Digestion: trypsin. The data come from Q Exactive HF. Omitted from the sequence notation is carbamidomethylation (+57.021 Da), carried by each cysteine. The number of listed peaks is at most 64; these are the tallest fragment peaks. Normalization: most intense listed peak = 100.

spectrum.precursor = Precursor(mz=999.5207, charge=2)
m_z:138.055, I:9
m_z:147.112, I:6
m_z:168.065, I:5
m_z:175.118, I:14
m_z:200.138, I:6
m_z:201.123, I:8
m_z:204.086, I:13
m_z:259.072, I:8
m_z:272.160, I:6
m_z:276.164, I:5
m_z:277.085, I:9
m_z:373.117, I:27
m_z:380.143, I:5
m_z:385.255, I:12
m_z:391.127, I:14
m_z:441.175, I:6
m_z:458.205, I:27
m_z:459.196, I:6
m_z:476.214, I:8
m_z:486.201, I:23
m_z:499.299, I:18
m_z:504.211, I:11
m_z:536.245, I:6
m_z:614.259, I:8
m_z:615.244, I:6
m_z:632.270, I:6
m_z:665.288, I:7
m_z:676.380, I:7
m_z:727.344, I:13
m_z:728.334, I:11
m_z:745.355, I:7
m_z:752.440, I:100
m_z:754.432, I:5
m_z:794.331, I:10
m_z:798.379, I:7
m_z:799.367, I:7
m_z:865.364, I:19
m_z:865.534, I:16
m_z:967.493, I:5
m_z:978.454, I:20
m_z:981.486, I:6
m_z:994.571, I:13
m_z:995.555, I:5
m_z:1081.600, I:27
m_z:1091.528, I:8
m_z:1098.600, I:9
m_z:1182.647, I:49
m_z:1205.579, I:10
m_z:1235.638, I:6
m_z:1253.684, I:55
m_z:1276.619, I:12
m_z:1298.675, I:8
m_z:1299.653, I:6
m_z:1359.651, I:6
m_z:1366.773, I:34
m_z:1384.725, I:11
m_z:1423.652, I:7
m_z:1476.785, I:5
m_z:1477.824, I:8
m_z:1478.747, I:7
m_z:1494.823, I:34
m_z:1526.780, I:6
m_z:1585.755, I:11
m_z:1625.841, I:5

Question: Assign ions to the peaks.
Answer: 175.118 (y1), 385.255 (y3), 499.299 (y4), 752.440 (y7), 994.571 (y9), 1081.600 (y10), 1182.647 (y11), 1253.684 (y12), 1366.773 (y13), 1494.823 (y14), 277.085 (b2), 391.127 (b3), 504.211 (b4), 632.270 (b5), 745.355 (b6), 259.072 (b2-18), 373.117 (b3-18), 486.201 (b4-18), 614.259 (b5-18), 615.244 (b5-17), 727.344 (b6-18), 728.334 (b6-17), 798.379 (b7-18), 799.367 (b7-17), 476.214 (a4)

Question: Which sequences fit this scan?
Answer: {"EM(ox)NIQLATSEIPGVNPIR": "high, 99%"}

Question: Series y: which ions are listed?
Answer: y1, y3, y4, y7, y9, y10, y11, y12, y13 and y14.

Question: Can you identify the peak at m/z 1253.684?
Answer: Ion: y12. m/z: 1253.684. Corresponds to the last 12 residues (ATSEIPGVNPIR), charge 1+.

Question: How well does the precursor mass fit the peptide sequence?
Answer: That is an error of +0.8 ppm, since the calculated m/z is 999.5199.

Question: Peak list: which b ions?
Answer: b2, b3, b4, b5 and b6.